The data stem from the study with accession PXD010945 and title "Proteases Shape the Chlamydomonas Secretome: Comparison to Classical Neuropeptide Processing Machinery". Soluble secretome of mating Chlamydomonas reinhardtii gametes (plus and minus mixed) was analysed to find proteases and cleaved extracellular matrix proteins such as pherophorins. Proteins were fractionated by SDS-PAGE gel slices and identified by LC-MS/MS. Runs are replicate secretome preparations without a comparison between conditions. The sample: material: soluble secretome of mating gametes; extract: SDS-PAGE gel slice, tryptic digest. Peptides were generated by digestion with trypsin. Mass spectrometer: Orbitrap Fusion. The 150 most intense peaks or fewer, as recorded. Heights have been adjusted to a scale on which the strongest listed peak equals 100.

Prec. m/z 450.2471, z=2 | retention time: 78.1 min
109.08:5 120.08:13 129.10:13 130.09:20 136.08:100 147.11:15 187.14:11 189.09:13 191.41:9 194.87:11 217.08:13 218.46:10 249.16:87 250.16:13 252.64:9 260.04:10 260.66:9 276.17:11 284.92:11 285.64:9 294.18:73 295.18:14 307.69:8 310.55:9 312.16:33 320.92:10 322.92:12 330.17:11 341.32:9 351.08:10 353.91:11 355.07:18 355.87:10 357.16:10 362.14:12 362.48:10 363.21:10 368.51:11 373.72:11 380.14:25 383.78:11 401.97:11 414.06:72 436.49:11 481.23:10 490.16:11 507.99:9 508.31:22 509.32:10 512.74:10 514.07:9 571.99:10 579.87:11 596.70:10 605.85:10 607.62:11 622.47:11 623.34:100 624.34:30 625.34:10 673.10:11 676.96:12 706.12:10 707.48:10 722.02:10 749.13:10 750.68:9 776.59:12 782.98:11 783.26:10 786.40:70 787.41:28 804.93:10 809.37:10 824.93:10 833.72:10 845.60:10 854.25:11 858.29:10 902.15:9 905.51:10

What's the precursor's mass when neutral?
Take the m/z, subtract 1.00728, multiply what remains by 2, and you get 898.480 Da.

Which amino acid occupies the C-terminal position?
Lysine [K].

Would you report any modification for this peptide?
None to report.

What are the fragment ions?
y1 (147.11), y2 (294.18), y4 (508.31), y5 (623.34), y6 (786.40), y1-H2O (129.10), y1-NH3 (130.09), y2-H2O (276.17), a2 (249.16), int(DTL-H2O) (312.16), int(DTL) (330.17), int(YDT-H2O) (362.14), int(YDT) (380.14), imm F (120.08), imm Y (136.08), a2+i (250.16), y2+i (295.18), y4+i (509.32), y5+i (624.34), y6+i (787.41)

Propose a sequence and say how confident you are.
LYDTLFK - 0.99

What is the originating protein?
glutamine--tRNA ligase (CHLRE_14g614900v5, A0A2K3CXL9), residues 722 to 728.

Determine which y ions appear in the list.
y1, y2, y4, y5 and y6.

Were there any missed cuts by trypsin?
There are none.

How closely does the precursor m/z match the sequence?
Compared with the calculated m/z (450.2473), the error amounts to -0.4 ppm.